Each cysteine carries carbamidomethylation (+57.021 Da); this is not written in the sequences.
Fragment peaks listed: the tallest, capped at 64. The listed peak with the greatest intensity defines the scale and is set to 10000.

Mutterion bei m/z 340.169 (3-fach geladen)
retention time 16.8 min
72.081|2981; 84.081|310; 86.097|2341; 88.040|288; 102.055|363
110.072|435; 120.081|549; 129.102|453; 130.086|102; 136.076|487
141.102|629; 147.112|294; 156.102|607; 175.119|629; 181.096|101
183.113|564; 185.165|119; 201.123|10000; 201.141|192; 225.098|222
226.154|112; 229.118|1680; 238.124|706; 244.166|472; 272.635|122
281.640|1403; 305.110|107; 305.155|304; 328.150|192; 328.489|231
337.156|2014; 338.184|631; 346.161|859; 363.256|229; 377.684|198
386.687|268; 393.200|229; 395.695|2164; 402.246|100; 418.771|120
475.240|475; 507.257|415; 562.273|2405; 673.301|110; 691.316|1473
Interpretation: DIVESHYR (very high)
Mods: none
Formula: C44H67N13O15
Monoisotopic mass: 1017.4880 Da
Share of listed intensity explained: 83%
Backbone bonds with an ion: 6 of 7
Protein match: Glutamine synthetase (PSYICH_LOCUS2371, A0A9P0G9M5)
Organism: Psylliodes chrysocephalus
Order taken from the database: D1-I2
Annotated peaks: 175.119: y1+; 338.184: y2+; 475.240: y3+; 238.124: y3++; 562.273: y4+; 281.640: y4++; 691.316: y5+; 346.161: y5++; 395.695: y6++; 229.118: b2+; 272.635: y4-H2O++; 673.301: y5-H2O+; 337.156: y5-H2O++; 386.687: y6-H2O++; 88.040: a1+; 201.123: a2+; 225.098: internal-SH; 72.081: imm. V; 86.097: imm. L/I; 102.055: imm. E; 110.072: imm. H; 136.076: imm. Y

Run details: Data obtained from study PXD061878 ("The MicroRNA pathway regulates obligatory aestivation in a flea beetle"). Material from Psylliodes chrysocephalus was analysed. Experimental condition: material: whole body, adult females (pool of 4). Enzyme: trypsin. Mass spectrometer: Q Exactive. Fragmentation method: HCD.